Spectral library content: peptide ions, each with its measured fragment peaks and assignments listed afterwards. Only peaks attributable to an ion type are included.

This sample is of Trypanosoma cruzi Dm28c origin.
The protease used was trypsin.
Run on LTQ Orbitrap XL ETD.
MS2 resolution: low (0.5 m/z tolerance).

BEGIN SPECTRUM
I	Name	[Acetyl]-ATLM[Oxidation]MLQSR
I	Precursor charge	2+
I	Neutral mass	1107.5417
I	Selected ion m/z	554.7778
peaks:
(262.2 0.33) = y2
(328.3 0.20) = b3
(372.3 0.24) = y3-H2O
(390.3 0.91) = y3
(391.3 0.15) = y3 13C
(447.7 0.32) = y7++
(457.2 0.38) = b4-H2O
(458.2 0.09) = b4-H2O 13C
(475.3 0.47) = b4
(476.5 0.11) = b4 13C
(498.4 0.71) = y8++
(503.3 0.33) = y4
(588.3 0.17) = b5-H2O
(606.3 0.65) = b5
(634.4 0.65) = y5
(635.3 0.09) = y5 13C
(719.4 1.00) = b6
(781.4 0.89) = y6
(782.4 0.10) = y6 13C
END SPECTRUM
ID confidence: confident